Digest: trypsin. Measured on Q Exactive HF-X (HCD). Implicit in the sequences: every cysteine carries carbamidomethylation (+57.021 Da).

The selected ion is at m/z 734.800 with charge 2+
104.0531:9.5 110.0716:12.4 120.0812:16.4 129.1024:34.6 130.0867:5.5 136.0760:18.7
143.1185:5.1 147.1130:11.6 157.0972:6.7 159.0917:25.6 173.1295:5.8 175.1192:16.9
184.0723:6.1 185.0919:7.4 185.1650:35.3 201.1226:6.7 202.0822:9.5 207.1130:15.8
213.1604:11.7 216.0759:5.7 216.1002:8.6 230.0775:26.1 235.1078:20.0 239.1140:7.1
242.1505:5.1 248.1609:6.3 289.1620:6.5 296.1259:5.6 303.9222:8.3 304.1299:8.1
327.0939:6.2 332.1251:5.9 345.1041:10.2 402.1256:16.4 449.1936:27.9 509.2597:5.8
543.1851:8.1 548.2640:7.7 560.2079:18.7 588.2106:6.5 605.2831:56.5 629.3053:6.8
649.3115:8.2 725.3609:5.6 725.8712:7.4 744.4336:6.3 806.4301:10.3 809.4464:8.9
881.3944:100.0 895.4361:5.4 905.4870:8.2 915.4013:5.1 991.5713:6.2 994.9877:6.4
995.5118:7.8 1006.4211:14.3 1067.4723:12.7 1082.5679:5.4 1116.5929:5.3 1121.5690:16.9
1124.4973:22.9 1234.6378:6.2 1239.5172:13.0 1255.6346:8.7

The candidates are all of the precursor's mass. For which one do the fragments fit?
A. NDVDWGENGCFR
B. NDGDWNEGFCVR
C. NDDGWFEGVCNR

Answer C: NDDGWFEGVCNR. Matches (b and y ions) = 3 for A, 7 for B and 13 for C.

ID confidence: 99%
Labelled peaks:
881.3944 → y7
605.2831 → y5
129.1024 → internal-GV-CO
449.1936 → y3
230.0775 → b2
159.0917 → imm. W
1124.4973 → y9
560.2079 → a5
175.1192 → y1
402.1256 → b4
120.0812 → imm. F
1239.5172 → y10
1067.4723 → y8
345.1041 → b3
202.0822 → a2
548.2640 → y4
157.0972 → internal-GV
289.1620 → y2
588.2106 → b5
327.0939 → b3-H2O